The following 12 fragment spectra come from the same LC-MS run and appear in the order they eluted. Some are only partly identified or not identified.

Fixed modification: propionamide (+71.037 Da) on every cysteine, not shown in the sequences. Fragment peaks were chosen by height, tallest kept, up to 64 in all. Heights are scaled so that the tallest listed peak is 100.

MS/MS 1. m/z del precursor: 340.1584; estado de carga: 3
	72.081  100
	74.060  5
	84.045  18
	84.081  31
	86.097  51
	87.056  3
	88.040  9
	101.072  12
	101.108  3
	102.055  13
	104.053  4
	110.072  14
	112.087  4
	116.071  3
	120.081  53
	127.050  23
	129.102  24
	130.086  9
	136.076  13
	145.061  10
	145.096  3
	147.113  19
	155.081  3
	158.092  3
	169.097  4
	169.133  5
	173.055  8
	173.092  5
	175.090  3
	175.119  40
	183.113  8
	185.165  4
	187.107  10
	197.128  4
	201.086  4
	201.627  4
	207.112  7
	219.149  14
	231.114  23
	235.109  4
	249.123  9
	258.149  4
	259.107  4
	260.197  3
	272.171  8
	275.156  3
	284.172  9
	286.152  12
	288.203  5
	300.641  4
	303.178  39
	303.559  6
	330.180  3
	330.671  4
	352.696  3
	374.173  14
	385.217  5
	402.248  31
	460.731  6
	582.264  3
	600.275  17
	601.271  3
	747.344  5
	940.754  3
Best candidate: GDVFSNDHK (confidence 0.99)
PTMs: none; Calculated mass: 1017.4516 Da; Matched intensity: 43%; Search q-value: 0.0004; Neutral mass: 1017.453 Da
Marked peaks:
- imm V, 72.08
- imm F, 120.08
- imm K-NH3, 84.08
- y1-H2O, 129.10
- y1, 147.11
- y5, 600.28
- y6^2, 374.17
- imm H, 110.07
- a2, 145.06
- imm D, 88.04
- y1-NH3, 130.09
- y2, 284.17
- b2, 173.06
- y6, 747.34
- y1^2, 74.06
- y5^2, 300.64
- imm N, 87.06
- imm K, 101.11
- y5-H2O, 582.26

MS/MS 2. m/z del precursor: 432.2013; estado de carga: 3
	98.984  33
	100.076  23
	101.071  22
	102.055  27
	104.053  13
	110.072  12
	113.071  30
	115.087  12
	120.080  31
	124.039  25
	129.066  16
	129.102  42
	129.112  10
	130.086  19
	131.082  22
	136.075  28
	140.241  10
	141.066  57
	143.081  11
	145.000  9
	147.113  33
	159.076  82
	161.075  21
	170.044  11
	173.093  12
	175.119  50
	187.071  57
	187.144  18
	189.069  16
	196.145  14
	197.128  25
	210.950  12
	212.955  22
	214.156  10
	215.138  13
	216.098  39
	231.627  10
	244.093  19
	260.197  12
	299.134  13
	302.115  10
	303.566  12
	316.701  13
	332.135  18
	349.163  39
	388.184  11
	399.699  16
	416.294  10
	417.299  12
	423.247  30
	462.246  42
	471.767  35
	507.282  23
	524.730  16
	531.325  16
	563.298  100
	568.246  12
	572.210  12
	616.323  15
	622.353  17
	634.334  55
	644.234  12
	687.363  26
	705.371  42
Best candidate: GEGMSQAATICR (confidence 0.99)
PTMs: only the fixed ones; Calculated mass: 1293.5806 Da; Matched intensity: 53%; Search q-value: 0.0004; Neutral mass: 1293.582 Da
Marked peaks:
- y4, 563.30
- a2, 159.08
- b2, 187.07
- y5, 634.33
- y1, 175.12
- y6, 705.37
- y3, 462.25
- y2, 349.16
- a3, 216.10
- imm E, 102.06
- y6-H2O, 687.36
- int. TI-H2O, 197.13
- imm Q, 101.07
- int. GM-CO, 161.08
- b3, 244.09
- int. TI-CO, 187.14
- y2-NH3, 332.14
- int. GM, 189.07
- y5-H2O, 616.32
- int. TI, 215.14
- imm M, 104.05
- int. AA-CO, 115.09
- int. AT, 173.09
- b7-NH3, 644.23
- b6-H2O, 572.21
- int. AA, 143.08
- y3^2, 231.63
- imm R, 129.11

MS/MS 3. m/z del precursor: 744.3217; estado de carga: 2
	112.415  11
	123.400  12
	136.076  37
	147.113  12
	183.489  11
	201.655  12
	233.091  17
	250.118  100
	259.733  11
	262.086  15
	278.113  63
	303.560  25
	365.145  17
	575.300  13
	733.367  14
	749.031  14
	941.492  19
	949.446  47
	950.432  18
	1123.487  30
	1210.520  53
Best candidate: NYSCSEASADLEK (confidence 0.99)
PTMs: only the fixed ones; Calculated mass: 1486.6246 Da; Matched intensity: 73%; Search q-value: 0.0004; Neutral mass: 1486.629 Da
Marked peaks:
- a2, 250.12
- b2, 278.11
- y11, 1210.52
- y9, 949.45
- imm Y, 136.08
- y10, 1123.49
- b3, 365.15
- int. SC, 262.09
- y7, 733.37
- y5, 575.30
- y1, 147.11

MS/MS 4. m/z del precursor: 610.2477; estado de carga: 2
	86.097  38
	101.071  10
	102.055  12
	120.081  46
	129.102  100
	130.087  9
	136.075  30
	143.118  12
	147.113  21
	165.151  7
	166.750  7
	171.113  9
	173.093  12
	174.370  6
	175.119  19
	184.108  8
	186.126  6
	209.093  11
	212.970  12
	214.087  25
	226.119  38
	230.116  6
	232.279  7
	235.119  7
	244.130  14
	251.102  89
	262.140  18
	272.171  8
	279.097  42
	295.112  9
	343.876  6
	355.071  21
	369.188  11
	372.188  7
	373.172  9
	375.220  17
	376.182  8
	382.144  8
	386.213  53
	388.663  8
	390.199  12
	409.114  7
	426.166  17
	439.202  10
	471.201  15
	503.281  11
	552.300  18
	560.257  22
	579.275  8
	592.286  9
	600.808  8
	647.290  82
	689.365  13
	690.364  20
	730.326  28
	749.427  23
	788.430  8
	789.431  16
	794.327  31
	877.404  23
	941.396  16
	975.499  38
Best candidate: DYFM(ox)SCPNR (confidence 0.99)
PTMs: oxidation on M4; Calculated mass: 1218.4798 Da; Matched intensity: 43%; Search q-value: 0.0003; Neutral mass: 1218.481 Da
Marked peaks:
- a2, 251.10
- y5, 647.29
- y3, 386.21
- imm F, 120.08
- b2, 279.10
- y6, 794.33
- imm Y, 136.08
- y6-CH4SO, 730.33
- y4, 560.26
- y1, 175.12
- b3, 426.17
- y7, 941.40
- y7^2, 471.20
- y3-NH3, 369.19
- y7-CH4SO^2, 439.20
- y6-H2O^2, 388.66
- int. FM(ox)S, 382.14
Likely interfering peptide: DKGEVWIQDK/2 at m/z 609.31, with y1 147.11, b2 244.13, y2 262.14, y3 390.20, y4 503.28, y5 689.37, y6 788.43

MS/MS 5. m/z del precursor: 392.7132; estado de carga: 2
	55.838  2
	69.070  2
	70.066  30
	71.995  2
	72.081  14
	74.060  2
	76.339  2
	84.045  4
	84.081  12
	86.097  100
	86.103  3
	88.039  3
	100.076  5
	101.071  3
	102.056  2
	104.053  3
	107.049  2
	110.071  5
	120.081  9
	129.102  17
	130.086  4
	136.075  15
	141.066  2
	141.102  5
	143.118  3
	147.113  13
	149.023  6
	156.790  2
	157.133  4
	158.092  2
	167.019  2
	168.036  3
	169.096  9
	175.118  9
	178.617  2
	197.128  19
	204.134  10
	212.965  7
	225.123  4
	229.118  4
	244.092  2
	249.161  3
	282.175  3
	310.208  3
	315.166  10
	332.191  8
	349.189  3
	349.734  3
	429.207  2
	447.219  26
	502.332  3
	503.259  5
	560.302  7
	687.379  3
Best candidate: (pyro)-QLIDQGK (confidence 0.99)
PTMs: cyclisation to pyroglutamate on the N-terminus; Calculated mass: 783.4127 Da; Matched intensity: 58%; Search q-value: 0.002; Neutral mass: 783.412 Da
Marked peaks:
- imm L/I, 86.10
- y4, 447.22
- a2, 197.13
- y1-H2O, 129.10
- y1, 147.11
- imm K-NH3, 84.08
- y2, 204.13
- y3-NH3, 315.17
- y3, 332.19
- y5, 560.30
- b2, 225.12
- y1-NH3, 130.09
- a1, 84.05
- int. ID, 229.12
- imm D, 88.04
- imm Q, 101.07
- a3, 310.21
- int. DQ, 244.09
- y4-H2O, 429.21

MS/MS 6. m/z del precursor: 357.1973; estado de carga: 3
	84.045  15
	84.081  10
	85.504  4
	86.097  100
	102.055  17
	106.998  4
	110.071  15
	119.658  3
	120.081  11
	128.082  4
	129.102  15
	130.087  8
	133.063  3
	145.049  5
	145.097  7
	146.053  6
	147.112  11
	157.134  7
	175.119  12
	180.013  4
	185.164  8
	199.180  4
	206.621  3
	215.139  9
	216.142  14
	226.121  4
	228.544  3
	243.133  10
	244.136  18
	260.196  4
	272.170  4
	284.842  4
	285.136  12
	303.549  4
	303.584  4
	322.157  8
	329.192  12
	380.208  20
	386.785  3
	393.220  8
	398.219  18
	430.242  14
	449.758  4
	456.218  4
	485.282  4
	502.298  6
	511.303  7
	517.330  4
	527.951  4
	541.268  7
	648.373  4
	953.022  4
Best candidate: HFLIETGPR (confidence 0.99)
PTMs: none; Calculated mass: 1068.5716 Da; Matched intensity: 57%; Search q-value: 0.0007; Neutral mass: 1068.570 Da
Marked peaks:
- imm L/I, 86.10
- b3-H2O, 380.21
- b3, 398.22
- imm E, 102.06
- imm E-H2O, 84.05
- imm H, 110.07
- y4, 430.24
- y1, 175.12
- y3, 329.19
- b2, 285.14
- imm F, 120.08
- int. IE, 243.13
- int. IE-CO, 215.14
- y5-H2O, 541.27
- b4, 511.30
- y2, 272.17
- y4-H2O^2, 206.62

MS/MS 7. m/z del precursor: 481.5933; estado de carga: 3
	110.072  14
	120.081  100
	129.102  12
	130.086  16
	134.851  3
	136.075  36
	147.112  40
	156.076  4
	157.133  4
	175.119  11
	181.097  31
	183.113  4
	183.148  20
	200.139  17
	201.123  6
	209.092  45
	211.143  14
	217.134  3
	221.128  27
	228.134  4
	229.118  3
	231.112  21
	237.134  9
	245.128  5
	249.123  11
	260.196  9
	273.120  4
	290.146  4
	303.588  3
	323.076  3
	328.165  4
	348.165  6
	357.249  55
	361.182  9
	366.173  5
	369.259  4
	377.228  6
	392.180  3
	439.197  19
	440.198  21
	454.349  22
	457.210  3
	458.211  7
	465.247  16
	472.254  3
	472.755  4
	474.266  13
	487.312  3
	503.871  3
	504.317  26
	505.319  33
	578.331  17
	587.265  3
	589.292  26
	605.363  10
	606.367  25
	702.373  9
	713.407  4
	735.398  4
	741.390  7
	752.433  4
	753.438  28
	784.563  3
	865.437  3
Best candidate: HVEVIYIDIADR (confidence 0.99)
PTMs: none; Calculated mass: 1441.7565 Da; Matched intensity: 25%; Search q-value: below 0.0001; Neutral mass: 1441.758 Da
Marked peaks:
- imm Y, 136.08
- y3^2, 181.10
- y5, 589.29
- b5, 578.33
- b4, 465.25
- imm H, 110.07
- y4, 474.27
- y1, 175.12
- y3, 361.18
- y6, 702.37
- b2, 237.13
- b6, 741.39
- b3-H2O, 348.17
- b3, 366.17
- y2, 290.15
- y2-NH3, 273.12
- y7, 865.44
- int. YID, 392.18

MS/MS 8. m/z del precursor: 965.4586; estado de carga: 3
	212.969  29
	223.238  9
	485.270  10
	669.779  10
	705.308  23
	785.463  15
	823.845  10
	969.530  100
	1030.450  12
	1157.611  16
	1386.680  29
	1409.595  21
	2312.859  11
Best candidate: DMPHPLAGSSSEEAVGGDSTPSPDLLTAR (confidence 0.60)
Neutral mass: 2893.354 Da
Marked peaks:
- y9, 969.53
- y14, 1386.68
- b14^2, 705.31
- b14, 1409.60
- y11, 1157.61
- y9^2, 485.27
- b13^2, 669.78

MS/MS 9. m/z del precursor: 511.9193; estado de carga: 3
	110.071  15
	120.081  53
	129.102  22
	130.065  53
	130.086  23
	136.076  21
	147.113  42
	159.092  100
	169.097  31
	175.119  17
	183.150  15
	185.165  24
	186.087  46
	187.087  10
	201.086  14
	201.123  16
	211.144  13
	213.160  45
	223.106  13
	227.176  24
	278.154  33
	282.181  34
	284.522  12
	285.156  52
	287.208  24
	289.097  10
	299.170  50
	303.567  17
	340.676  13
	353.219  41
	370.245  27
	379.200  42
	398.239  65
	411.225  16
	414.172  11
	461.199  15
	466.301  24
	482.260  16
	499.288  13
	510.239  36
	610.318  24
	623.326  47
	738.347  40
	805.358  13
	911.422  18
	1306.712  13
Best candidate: APLAEQWDLMTMK (confidence 0.99)
PTMs: none; Calculated mass: 1532.7367 Da; Matched intensity: 47%; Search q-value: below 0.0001; Neutral mass: 1532.736 Da
Marked peaks:
- imm W, 159.09
- y5, 623.33
- y3, 379.20
- y1, 147.11
- b4, 353.22
- y6, 738.35
- y4, 510.24
- b3, 282.18
- y2, 278.15
- b2, 169.10
- b6, 610.32
- y1-NH3, 130.09
- y1-H2O, 129.10
- b8, 911.42
- int. PLAE, 411.23
- b5, 482.26
- int. PL-CO, 183.15
- int. AE, 201.09
- int. PL, 211.14

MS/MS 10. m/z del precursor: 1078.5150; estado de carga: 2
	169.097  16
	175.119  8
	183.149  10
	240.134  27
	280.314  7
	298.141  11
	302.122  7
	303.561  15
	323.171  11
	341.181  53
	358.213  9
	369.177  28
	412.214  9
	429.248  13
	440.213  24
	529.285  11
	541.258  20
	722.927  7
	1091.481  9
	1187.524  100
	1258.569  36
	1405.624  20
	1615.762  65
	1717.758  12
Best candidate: (ac)-SAPAATPIFAPGENCSPAWR (confidence 0.90)
PTMs: acetylation on the N-terminus; Calculated mass: 2155.0157 Da; Matched intensity: 83%; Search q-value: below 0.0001; Neutral mass: 2155.015 Da
Marked peaks:
- y10, 1187.52
- y14, 1615.76
- a4, 341.18
- y11, 1258.57
- b4, 369.18
- int. APA, 240.13
- b5, 440.21
- b6, 541.26
- y12, 1405.62
- int. AP, 169.10
- int. PIFA, 429.25
- b3, 298.14
- y4, 529.29
- int. PIF, 358.21
- y1, 175.12

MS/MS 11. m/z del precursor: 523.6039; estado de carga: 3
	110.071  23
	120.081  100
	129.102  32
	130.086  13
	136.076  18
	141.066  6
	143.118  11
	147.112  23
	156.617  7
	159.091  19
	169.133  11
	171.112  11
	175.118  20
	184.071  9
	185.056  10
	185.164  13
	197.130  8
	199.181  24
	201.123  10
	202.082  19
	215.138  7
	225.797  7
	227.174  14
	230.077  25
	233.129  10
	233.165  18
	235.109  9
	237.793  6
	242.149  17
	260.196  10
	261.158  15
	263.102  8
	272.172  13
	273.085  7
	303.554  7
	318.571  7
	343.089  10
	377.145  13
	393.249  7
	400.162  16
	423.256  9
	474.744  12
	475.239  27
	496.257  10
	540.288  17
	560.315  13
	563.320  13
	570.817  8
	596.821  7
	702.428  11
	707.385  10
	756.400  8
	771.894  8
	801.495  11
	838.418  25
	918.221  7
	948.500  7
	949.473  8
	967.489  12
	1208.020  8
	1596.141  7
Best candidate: NDFLIQMFHYIK (confidence 0.99)
PTMs: none; Calculated mass: 1567.7857 Da; Matched intensity: 58%; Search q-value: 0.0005; Neutral mass: 1567.790 Da
Marked peaks:
- imm F, 120.08
- y1-H2O, 129.10
- y7-NH3^2, 475.24
- b2, 230.08
- y6, 838.42
- int. LI-CO, 199.18
- imm H, 110.07
- y1, 147.11
- a2, 202.08
- imm Y, 136.08
- int. FL-CO, 233.17
- y8^2, 540.29
- int. IQ, 242.15
- int. FL, 261.16
- int. LI, 227.17
- y4, 560.32
- y1-NH3, 130.09
- b3, 377.15
- y5, 707.39
- y2, 260.20
- y3, 423.26
- int. DF-CO, 235.11
- int. DF, 263.10
- y7-NH3, 949.47
- y9^2, 596.82

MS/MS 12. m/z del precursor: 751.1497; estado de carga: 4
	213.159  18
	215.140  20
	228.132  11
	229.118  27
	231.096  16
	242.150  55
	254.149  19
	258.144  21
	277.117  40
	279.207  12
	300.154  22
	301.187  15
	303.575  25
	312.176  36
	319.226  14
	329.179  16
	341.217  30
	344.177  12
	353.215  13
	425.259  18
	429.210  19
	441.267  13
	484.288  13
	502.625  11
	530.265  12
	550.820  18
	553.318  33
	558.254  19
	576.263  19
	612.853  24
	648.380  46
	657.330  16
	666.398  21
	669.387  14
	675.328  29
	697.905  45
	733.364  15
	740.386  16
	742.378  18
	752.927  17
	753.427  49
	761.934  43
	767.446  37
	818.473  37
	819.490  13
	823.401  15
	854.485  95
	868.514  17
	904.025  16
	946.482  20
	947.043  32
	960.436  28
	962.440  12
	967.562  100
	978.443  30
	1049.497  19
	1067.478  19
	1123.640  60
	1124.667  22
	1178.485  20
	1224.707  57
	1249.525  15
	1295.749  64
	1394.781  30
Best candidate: EAVFEVSDTMSAVLQVATGVISTLQIHR (confidence 0.99)
PTMs: none; Calculated mass: 3000.5590 Da; Matched intensity: 75%; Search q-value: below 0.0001; Neutral mass: 3000.570 Da
Marked peaks:
- y8, 967.56
- y7, 854.49
- y12, 1295.75
- y10, 1123.64
- y11, 1224.71
- int. LQ, 242.15
- y14-NH3^2, 753.43
- y12^2, 648.38
- y13^2, 697.91
- y14^2, 761.93
- int. FE, 277.12
- y15^2, 818.47
- y6, 767.45
- y2, 312.18
- y4, 553.32
- y18^2, 947.04
- int. VLQ, 341.22
- b9, 978.44
- b6, 675.33
- b9-H2O, 960.44
- int. EV, 229.12
- y11^2, 612.85
- b3, 300.15
- int. SAV, 258.14
- y5, 666.40
- int. TL, 215.14
- b11-H2O, 1178.49
- b5, 576.26
- b4-H2O, 429.21
- b5-H2O, 558.25
- y3, 425.26
- int. VL, 213.16
- y14-H2O^2, 752.93
- int. VATG, 329.18
- b6-H2O, 657.33
- b12-H2O, 1249.53
- y8^2, 484.29
- int. QV, 228.13

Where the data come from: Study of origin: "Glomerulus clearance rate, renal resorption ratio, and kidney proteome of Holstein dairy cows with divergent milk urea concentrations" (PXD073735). Species: Bos taurus. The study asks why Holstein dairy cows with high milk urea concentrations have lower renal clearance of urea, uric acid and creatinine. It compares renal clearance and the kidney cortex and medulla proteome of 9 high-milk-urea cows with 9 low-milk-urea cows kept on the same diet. Experimental condition: strain: German Holstein; material: kidney cortex and medulla; medium: total mixed ration, 15% crude protein. Cleavage enzyme: trypsin. The experiment used Q Exactive HF as its mass spectrometer.